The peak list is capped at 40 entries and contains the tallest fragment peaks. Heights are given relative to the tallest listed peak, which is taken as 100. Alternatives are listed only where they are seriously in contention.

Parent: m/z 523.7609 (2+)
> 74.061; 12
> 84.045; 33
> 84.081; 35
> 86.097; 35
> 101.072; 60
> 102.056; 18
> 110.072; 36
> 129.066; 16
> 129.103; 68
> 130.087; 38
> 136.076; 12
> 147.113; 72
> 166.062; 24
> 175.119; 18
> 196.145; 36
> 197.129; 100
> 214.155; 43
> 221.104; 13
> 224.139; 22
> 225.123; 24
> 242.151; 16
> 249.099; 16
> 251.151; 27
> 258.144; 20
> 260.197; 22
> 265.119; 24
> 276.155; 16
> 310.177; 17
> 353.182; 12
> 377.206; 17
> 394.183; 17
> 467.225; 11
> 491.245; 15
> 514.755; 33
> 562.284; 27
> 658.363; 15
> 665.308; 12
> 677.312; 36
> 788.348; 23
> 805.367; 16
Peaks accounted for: 147.113 y1, 276.155 y2, 377.206 y3, 491.245 y4, 562.284 y5, 677.312 y6, 805.367 y7, 242.151 b2, 129.103 y1-H2O, 130.087 y1-NH3, 258.144 y2-H2O, 788.348 y7-NH3, 394.183 y7-H2O++, 224.139 b2-H2O, 225.123 b2-NH3, 353.182 b3-NH3, 467.225 b4-H2O, 101.072 a1, 214.155 a2, 514.755 precursor-H2O++, 74.061 imm T, 84.045 imm E-H2O, 84.081 imm K-NH3, 86.097 imm L/I, 102.056 imm E
Potential peptides:
- QLQDANTEK (0.99)
PTMs: none
Monoisotopic mass: 1045.5040 Da
Protein: Rootletin-like coiled-coil domain-containing protein (lfi-1, A0A5E4LWV7)
Neutral mass: 1045.507 Da

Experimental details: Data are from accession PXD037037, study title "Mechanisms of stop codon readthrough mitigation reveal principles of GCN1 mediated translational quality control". The study's record names Caenorhabditis elegans and Homo sapiens. Digestion enzyme: trypsin. The measurements used Q Exactive HF as the mass spectrometer and HCD for fragmentation.